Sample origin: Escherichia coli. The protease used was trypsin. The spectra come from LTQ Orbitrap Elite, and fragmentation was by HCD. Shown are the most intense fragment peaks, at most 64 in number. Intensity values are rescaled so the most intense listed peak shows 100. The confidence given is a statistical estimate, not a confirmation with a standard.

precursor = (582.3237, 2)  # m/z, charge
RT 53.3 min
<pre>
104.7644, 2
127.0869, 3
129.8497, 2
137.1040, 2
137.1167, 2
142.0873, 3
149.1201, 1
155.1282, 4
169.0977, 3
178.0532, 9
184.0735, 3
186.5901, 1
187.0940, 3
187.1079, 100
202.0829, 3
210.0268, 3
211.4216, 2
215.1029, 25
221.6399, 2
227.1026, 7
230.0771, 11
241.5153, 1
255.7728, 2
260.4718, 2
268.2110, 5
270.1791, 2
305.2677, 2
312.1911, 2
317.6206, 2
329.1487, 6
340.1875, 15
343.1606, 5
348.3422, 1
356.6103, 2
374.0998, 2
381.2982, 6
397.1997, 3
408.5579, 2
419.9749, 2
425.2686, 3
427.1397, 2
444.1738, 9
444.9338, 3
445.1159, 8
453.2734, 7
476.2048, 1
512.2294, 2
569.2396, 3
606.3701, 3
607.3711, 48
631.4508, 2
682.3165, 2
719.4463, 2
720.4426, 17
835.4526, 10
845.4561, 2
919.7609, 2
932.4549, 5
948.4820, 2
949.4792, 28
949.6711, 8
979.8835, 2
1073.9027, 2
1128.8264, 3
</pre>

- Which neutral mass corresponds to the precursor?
  Applying (m/z − 1.00728) × 2 yields 1162.633 Da.

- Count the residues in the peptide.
  A total of 10 residues.

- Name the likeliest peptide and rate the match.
  DVNDLPELLK(+8) (confident)

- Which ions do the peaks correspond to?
  * 137.1167 = y1-H2O
* 155.1282 = y1
* 187.1079 = a2
* 202.0829 = internal-ND-CO
* 215.1029 = b2
* 227.1026 = internal-PE
* 230.0771 = internal-ND
* 268.2110 = y2
* 329.1487 = b3
* 340.1875 = internal-LPE
* 343.1606 = internal-NDL
* 381.2982 = y3
* 427.1397 = b4-NH3
* 444.1738 = b4
* 453.2734 = internal-LPEL

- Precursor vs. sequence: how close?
  A theoretical m/z of 582.3235 puts the error at +0.3 ppm.

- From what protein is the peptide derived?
  Inorganic pyrophosphatase (ppa, P0A7B0), residues 123 to 132.

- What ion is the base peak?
  The ion observed at m/z 187.1079 is a2. It represents the first 2 residues (DV), charge 1+, minus CO.